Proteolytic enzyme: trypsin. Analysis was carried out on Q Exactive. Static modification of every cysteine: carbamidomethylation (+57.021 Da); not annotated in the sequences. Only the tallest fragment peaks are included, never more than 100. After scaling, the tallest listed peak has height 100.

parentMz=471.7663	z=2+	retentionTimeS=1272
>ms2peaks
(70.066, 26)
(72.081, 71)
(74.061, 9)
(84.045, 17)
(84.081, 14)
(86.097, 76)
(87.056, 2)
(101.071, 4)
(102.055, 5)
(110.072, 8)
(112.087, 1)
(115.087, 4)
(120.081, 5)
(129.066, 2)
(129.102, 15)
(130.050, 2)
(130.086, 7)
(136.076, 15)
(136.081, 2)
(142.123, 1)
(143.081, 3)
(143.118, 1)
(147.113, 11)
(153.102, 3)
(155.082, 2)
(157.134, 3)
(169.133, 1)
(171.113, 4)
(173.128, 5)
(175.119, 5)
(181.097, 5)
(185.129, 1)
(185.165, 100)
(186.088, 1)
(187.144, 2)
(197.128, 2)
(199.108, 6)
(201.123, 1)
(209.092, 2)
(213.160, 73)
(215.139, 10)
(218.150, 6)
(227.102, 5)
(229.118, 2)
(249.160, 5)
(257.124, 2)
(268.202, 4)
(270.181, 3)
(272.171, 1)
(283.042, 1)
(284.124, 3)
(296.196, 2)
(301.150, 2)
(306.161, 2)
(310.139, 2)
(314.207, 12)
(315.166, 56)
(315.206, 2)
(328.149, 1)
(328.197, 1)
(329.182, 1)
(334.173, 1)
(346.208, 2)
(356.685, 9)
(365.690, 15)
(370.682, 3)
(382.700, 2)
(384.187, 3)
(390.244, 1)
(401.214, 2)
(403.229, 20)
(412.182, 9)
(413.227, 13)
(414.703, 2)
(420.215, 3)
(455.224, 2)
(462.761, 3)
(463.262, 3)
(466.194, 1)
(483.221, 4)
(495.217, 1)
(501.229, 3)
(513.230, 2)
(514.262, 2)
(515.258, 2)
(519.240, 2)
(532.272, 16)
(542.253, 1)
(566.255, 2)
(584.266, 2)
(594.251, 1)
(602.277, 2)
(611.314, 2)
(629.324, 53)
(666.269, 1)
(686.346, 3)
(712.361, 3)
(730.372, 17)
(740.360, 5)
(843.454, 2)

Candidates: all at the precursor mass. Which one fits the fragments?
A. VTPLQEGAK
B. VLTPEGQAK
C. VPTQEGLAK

B

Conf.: secure, 99%
Annotated peaks: {"185.165": "a2+", "86.097": "imm L/I", "213.160": "b2+", "72.081": "imm V", "315.166": "y6++", "629.324": "y6+", "70.066": "imm P", "403.229": "y4+", "730.372": "y7+", "84.045": "imm E-H2O", "532.272": "y5+", "365.690": "y7++", "129.102": "y1-H2O+", "84.081": "imm K-NH3", "413.227": "y8-H2O++", "314.207": "b3+", "147.113": "y1+", "215.139": "int LT", "74.061": "imm T", "412.182": "int PEGQ", "356.685": "y7-H2O++", "130.086": "y1-NH3+", "199.108": "int TP", "218.150": "y2+", "102.055": "imm E", "181.097": "int TP-H2O", "227.102": "int PE", "101.071": "imm Q", "171.113": "int TP-CO", "483.221": "int PEGQA", "284.124": "int PEG", "712.361": "y7-H2O+", "463.262": "prec-H2O++ isotope", "462.761": "prec-H2O++", "187.144": "int LT-CO", "611.314": "y6-H2O+", "296.196": "b3-H2O+", "306.161": "y6-H2O++", "209.092": "int PE-H2O", "514.262": "y5-H2O+", "346.208": "y3+", "257.124": "int GQA", "197.128": "int LT-H2O", "843.454": "y8+", "310.139": "int TPE-H2O", "328.149": "int TPE", "186.088": "int GQ", "201.123": "y2-NH3+", "328.197": "y3-H2O+", "329.182": "y3-NH3+"}